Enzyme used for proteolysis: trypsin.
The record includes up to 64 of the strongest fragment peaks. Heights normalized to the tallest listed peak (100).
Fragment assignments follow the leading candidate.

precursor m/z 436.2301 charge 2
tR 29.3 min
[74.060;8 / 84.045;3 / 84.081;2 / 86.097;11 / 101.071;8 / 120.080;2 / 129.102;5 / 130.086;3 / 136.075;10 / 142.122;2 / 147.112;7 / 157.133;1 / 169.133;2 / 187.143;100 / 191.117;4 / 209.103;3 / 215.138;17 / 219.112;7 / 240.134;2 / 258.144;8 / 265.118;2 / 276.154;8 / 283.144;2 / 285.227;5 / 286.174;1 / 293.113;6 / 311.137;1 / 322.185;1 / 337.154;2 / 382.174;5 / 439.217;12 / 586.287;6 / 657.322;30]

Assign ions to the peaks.
y1 +K at 147.11, y2 +E at 276.15, y3 +Y at 439.22, y4 +F at 586.29, y5 +A at 657.32, b2 +TL at 215.14, b3 +A at 286.17, y1-H2O at 129.10, y1-NH3 at 130.09, y2-H2O at 258.14, a1 at 74.06, a2 at 187.14, int AF-CO at 191.12, int AF at 219.11, int YE-CO at 265.12, int FY-CO at 283.14, int YE at 293.11, int FY at 311.14, int AFY at 382.17, imm. E-H2O at 84.05, imm. K-NH3 at 84.08, imm. L/I at 86.10, imm. F at 120.08, imm. Y at 136.08

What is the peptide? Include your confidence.
TLAFYEK
Est. probability: 0.99
Lower-ranked matches: none

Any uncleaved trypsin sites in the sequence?
Missed sites: 0.

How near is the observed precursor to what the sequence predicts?
The error is -3.5 ppm, given a calculated m/z of 436.2316.